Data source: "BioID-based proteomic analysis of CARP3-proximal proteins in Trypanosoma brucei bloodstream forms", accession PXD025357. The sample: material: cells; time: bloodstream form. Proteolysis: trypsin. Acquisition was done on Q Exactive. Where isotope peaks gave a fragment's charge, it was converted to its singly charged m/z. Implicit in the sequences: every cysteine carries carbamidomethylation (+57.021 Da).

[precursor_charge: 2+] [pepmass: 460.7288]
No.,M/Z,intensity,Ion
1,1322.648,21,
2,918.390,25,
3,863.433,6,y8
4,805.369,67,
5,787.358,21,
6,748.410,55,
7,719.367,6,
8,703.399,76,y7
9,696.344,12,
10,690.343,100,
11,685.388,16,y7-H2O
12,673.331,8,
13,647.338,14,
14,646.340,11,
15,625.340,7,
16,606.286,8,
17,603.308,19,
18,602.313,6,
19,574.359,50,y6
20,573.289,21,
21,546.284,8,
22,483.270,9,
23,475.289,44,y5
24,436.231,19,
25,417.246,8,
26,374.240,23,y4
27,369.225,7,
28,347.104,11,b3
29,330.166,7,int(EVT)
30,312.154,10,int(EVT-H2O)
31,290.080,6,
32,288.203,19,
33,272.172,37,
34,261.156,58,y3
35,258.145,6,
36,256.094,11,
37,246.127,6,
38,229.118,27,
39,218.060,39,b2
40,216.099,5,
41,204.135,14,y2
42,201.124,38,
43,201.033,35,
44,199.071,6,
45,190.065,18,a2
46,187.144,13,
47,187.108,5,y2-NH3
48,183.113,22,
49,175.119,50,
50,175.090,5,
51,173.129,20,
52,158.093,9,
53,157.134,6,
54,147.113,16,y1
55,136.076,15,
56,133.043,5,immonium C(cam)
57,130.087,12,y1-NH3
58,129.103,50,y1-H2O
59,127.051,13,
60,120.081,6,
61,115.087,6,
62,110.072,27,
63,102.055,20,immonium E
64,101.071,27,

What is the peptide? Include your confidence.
{"GCEVTIGGK": 0.99}

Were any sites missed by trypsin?
None.

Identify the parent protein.
40S ribosomal protein S3 (Tb09.160.4450, Q38EW1), residues 184 to 192; the same sequence is also encoded elsewhere (other genes: 1).